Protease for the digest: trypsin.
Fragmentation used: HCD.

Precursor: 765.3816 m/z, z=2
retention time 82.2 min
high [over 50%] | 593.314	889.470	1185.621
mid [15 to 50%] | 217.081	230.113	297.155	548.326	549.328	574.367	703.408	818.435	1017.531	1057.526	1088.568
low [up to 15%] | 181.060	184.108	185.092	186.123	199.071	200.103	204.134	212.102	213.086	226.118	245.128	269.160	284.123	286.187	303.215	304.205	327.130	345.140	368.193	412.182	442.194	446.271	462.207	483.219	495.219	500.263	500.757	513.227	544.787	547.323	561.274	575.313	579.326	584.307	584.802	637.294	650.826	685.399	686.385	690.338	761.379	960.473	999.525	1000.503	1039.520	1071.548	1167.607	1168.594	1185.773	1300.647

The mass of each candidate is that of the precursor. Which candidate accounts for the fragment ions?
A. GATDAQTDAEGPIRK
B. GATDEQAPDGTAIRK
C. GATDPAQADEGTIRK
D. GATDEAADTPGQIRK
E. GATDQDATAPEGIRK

It's C: GATDPAQADEGTIRK. b and y ions matched in the spectrum: 7 for A, 7 for B, 16 for C, 7 for D and 7 for E.

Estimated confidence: secure
Matched peaks: y2 +RK = 303.215 | y5 +GTI = 574.367 | y6 +E = 703.408 | y7 +D = 818.435 | y8 +A = 889.470 | y9 +Q = 1017.531 | y10 +A = 1088.568 | y10++ = 544.787 | y11 +P = 1185.621 | y11++ = 593.314 | y12 +D = 1300.647 | y12++ = 650.826 | b3 +GAT = 230.113 | b4 +D = 345.140 | b5 +P = 442.194 | b6 +A = 513.227 | y2-NH3 = 286.187 | y6-H2O = 685.399 | y6-NH3 = 686.385 | y9-H2O = 999.525 | y9-NH3 = 1000.503 | y9-H2O++ = 500.263 | y9-NH3++ = 500.757 | y10-NH3 = 1071.548 | y11-H2O = 1167.607 | y11-NH3 = 1168.594 | y11-H2O++ = 584.307 | y11-NH3++ = 584.802 | b3-H2O = 212.102 | b4-H2O = 327.130 | b6-H2O = 495.219 | int DP-CO = 185.092 | int TD-H2O = 199.071 | int AQ = 200.103 | int DP = 213.086 | int TD = 217.081 | int DPA = 284.123 | int PAQ = 297.155 | int PAQA = 368.193 | int DPAQ = 412.182 | int PAQAD = 483.219